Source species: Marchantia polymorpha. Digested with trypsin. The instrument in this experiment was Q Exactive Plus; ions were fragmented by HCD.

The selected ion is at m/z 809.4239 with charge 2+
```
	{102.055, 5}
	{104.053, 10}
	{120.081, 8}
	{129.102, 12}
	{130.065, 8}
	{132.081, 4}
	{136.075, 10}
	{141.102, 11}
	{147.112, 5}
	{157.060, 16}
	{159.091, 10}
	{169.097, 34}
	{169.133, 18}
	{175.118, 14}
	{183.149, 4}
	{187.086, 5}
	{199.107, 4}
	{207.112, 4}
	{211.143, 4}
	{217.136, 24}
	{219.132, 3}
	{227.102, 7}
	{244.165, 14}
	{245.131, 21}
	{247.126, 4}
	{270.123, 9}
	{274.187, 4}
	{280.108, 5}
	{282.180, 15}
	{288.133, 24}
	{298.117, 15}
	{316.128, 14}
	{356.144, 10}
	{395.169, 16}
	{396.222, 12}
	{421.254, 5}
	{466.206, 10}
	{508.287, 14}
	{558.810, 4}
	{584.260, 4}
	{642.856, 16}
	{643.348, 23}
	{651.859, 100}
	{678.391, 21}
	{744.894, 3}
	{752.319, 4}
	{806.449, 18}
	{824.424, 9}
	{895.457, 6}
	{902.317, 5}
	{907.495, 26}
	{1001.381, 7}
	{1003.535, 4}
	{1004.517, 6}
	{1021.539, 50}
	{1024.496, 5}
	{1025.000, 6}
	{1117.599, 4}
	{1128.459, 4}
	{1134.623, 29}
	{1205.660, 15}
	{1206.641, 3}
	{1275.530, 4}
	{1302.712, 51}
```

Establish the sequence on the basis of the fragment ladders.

The neutral mass of the precursor (m/z 809.4239, 2+) is 1616.833 Da.

y ladder, read from the C-terminal end, beginning with water plus a proton (19.018):
y1 175.118: +156.100 = R
y2 274.187: +99.069 = V
y3 421.254: +147.067 = F
y4 508.287: +87.033 = S
y6 678.391: +170.104 = possibly A + V, or G + L/I (order not shown)
y7 806.449: +128.058 = Q
y8 907.495: +101.046 = T
y9 1021.539: +114.044 = N
y10 1134.623: +113.084 = L/I
y11 1205.660: +71.037 = A
y12 1302.712: +97.052 = P
Step from the final y ion to the whole peptide (MH+): 315.13 = possibly E + W (order not shown)

Putting the steps together: <gap 315.13>PALNTQ<gap 170.104>SFVR. This is not a full sequence. I and L are not distinguished.

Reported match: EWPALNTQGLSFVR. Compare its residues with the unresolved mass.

315.13 Da is EW, whose residues add up to 315.122.
170.104 Da is GL, whose residues add up to 170.106.
Peptide mass: 1616.831 Da (calculated).

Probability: 0.99
Ion assignments: y1 at 175.118 | y2 at 274.187 | y3 at 421.254 | y4 at 508.287 | y6 at 678.391 | y7 at 806.449 | y8 at 907.495 | y9 at 1021.539 | y10 at 1134.623 | y11 at 1205.660 | y12 at 1302.712 | y12^2+ at 651.859 | y13^2+ at 744.894 | b2 at 316.128 | y9-H2O at 1003.535 | y9-NH3 at 1004.517 | y10-NH3 at 1117.599 | y10-H2O^2+ at 558.810 | y12-H2O^2+ at 642.856 | y12-NH3^2+ at 643.348 | b2-H2O at 298.117 | b3-H2O at 395.169 | b4-H2O at 466.206 | a1 at 102.055 | a2 at 288.133 | int(PA-CO) at 141.102 | int(PA) at 169.097 | int(PAL) at 282.180 | int(PALN) at 396.222 | Imm-F at 120.081 | Imm-W at 159.091